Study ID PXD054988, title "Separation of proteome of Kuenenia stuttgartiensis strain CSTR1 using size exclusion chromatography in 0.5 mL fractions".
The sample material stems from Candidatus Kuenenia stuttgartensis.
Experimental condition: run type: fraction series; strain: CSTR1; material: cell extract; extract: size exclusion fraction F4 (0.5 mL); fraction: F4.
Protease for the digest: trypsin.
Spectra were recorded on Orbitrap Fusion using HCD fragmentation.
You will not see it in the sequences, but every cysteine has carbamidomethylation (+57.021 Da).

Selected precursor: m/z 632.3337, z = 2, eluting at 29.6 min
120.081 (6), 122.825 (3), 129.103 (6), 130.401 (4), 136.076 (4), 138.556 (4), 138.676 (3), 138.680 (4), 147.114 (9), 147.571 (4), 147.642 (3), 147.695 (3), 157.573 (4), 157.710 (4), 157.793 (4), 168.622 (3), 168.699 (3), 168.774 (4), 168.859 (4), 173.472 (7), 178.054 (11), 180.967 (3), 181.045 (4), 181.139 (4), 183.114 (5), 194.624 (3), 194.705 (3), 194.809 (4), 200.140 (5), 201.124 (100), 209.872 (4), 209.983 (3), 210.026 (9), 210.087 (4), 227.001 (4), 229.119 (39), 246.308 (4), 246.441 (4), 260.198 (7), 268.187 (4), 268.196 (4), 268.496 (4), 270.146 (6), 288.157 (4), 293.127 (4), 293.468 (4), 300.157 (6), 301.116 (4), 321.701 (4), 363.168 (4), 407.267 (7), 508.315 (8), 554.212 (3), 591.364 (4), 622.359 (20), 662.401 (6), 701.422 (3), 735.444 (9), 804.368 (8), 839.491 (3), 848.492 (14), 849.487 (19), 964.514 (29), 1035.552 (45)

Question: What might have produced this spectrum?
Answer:
- DLADNINTFIK, almost certain

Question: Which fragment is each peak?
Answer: a2 = 201.124, y9 = 1035.552, b2 = 229.119, y8 = 964.514, y5 = 622.359, y7 = 849.487, y1 = 147.114, y6 = 735.444, y4 = 508.315, y2 = 260.198, y3 = 407.267, F immonium = 120.081, y1-18 = 129.103, b3 = 300.157, int ADN = 301.116, int NTF = 363.168

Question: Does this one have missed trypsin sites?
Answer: Missed sites: 0.

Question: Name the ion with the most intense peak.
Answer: Identity of m/z 201.124: a2 - the first 2 residues (DL), charge 1+, minus CO.

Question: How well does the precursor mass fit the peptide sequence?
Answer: The mass error is +1.7 ppm, as the calculated m/z is 632.3326.

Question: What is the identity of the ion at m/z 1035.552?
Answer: The ion y9 gives the peak at m/z 1035.552; it corresponds to the last 9 residues (ADNINTFIK), charge 1+.